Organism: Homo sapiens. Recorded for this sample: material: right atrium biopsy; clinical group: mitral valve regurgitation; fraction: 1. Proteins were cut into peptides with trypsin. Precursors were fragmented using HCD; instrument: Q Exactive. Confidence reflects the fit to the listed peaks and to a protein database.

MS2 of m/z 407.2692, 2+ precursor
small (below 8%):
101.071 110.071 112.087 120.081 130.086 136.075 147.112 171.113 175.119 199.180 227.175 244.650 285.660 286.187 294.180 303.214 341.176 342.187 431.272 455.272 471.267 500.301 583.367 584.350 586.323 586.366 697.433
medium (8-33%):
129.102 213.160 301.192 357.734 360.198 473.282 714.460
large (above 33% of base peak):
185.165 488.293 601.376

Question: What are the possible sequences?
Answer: VLLGQRK (very likely); or VIIGQRK (long shot)
The sequence fits with Ile and with Leu.

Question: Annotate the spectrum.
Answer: Imm-Q at 101.071, Imm-R-NH3 at 112.087, y1-H2O+ at 129.102, y1-NH3+ at 130.086, y1+ at 147.112, LG internal at 171.113, a2+ at 185.165, LL-CO internal at 199.180, b2+ at 213.160, LL internal at 227.175, y4++ at 244.650, y2-NH3+ at 286.187, y5++ at 301.192, y2+ at 303.214, GQR internal at 342.187, y6++ at 357.734, y3+ at 431.272, LGQR internal at 455.272, y4-NH3+ at 471.267, y4+ at 488.293, y5-NH3+ at 584.350, y5+ at 601.376, y6-NH3+ at 697.433, y6+ at 714.460